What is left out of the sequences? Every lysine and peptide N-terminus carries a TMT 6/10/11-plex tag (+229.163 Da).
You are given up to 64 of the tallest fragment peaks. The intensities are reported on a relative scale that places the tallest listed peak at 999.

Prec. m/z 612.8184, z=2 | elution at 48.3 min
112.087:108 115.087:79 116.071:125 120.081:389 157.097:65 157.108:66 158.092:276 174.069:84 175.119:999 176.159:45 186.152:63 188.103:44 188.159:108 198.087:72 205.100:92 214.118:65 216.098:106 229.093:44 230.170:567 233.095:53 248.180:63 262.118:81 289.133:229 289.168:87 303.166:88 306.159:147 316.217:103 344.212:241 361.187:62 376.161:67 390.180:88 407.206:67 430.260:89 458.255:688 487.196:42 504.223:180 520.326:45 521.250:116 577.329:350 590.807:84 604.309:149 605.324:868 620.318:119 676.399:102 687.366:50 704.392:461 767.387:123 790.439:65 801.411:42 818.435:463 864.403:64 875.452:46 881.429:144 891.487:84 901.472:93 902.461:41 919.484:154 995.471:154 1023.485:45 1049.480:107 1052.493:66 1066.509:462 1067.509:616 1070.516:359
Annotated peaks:
112.087	Imm-R-NH3
120.081	Imm-F
157.108	y1-H2O
158.092	y1-NH3
175.119	y1
188.103	int(NT-CO)
198.087	int(NT-H2O)
205.100	int(TM-CO)
214.118	int(VN)
216.098	int(NT)
230.170	intact tag
233.095	int(TM)
262.118	int(NF)
289.133	y2-NH3
306.159	y2
316.217	a1
344.212	b1
361.187	int(NFV)
390.180	y3-NH3
407.206	y3
430.260	a2
458.255	b2
504.223	y4-NH3
521.250	y4
577.329	a3
604.309	precursor-NH3^2
605.324	b3
620.318	y5
676.399	a4
687.366	b4-NH3
704.392	b4
767.387	y6
790.439	a5
801.411	b5-NH3
818.435	b5
864.403	y7-NH3
881.429	y7
891.487	a6
901.472	b6-H2O
902.461	b6-NH3
919.484	b6
Best hit: NNFVNTMR
Confidence in the match: secure, 99%
Modified residues: only the fixed ones; Formula: C49[13C]4H86N15[15N]O15S; Precursor mass error: -5.0 ppm; Intensity explained: 74%; Cleavages seen: 7 of 7; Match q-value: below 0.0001; From protein: Alpha-1,4 glucan phosphorylase (PYGM, B9A9U9); Protein positions: 236-243; Measured neutral mass: 1223.622 Da; Stretches of unproven order: none

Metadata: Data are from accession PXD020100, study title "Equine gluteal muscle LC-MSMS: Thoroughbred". Material from Equus caballus was analysed. Sample details: strain: Thoroughbred; material: gluteus medius muscle; mixed groups: 5 RER-susceptible and 5 control horses in one TMT11 multiplex. Cleaved with trypsin. Note that the instrument was Q Exactive HF.